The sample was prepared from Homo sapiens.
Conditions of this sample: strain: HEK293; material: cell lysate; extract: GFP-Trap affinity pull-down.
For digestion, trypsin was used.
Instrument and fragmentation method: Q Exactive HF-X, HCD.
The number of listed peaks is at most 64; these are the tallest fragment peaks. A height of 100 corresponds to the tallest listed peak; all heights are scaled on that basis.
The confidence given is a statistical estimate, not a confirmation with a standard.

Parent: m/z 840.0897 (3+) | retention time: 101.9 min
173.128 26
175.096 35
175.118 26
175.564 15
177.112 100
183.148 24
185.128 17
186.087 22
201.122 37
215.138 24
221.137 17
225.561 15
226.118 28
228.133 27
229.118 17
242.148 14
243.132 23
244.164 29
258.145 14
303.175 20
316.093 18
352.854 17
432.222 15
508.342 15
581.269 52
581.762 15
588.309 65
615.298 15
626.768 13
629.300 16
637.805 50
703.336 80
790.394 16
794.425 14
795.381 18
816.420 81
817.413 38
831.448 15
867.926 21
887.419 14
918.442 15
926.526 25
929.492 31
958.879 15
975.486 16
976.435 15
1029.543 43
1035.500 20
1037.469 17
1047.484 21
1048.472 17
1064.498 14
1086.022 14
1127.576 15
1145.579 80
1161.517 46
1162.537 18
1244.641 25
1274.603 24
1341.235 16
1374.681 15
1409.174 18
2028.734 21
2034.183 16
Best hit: NADALRNYENLVDTLLDGVEQR
Estimated probability: 99%
Other possibilities: none
Modifications: none
Elemental formula: C106H172N32O39
Precursor mass error: +0.5 ppm
Bonds covered: 13 of 21
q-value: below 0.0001
Source protein: Proteasome activator complex subunit 4 (PSME4, Q14997)
Protein positions: 1136-1157
Taxon: Homo sapiens
Neutral mass: 2517.247 Da
Order not shown by the fragments: N1-A2, D3-Y8, D13-T14, G18-V19
Assignments: 175.118: y1 | 303.175: y2 | 432.222: y3 | 588.309: y5 | 703.336: y6 | 816.420: y7 | 1145.579: y10 | 1244.641: y11 | 186.087: b2 | 918.442: b8 | 1047.484: b9 | 1161.517: b10 | 581.269: b10++ | 1274.603: b11 | 637.805: b11++ | 795.381: b14++ | 1127.576: y10-H2O | 629.300: b11-NH3++ | 1035.500: b19-NH3++ | 185.128: AL internal | 201.122: LD-CO internal | 215.138: TL internal | 228.133: NL internal | 229.118: LD internal